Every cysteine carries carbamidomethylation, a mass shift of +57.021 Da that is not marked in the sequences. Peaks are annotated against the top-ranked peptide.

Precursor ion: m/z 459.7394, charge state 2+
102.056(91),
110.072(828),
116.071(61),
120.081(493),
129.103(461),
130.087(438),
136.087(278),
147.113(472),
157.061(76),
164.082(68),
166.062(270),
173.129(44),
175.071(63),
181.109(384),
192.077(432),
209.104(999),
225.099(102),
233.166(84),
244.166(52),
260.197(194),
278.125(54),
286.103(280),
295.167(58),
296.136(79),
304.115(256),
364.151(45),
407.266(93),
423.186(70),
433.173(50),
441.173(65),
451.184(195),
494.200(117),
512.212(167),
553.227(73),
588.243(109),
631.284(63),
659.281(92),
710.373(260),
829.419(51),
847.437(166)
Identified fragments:
mz,ion
147.113,y1
260.197,y2
407.266,y3
710.373,y6
847.437,y7
209.104,b2
296.136,b3
512.212,b5
659.281,b6
129.103,y1-H2O
130.087,y1-NH3
829.419,y7-H2O
278.125,b3-H2O
494.200,b5-H2O
181.109,a2
631.284,a6
157.061,SS-H2O internal
175.071,SS internal
225.099,HS internal
286.103,SSE-H2O internal
304.115,SSE internal
364.151,SEF internal
441.173,HSSE internal
451.184,SSEF internal
102.056,imm(E)
110.072,imm(H)
120.081,imm(F)
Top hit: AHSSEFIK (99%)
Mods: none | Formula: C41H63N11O13 | Calculated mass: 917.4607 Da | Error: +3.9 ppm | Precursor neutral mass: 917.464 Da

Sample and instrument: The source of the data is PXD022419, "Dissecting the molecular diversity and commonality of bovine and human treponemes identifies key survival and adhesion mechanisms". The sample: material: cell pellet. The protease used was trypsin. MS instrument: Q Exactive.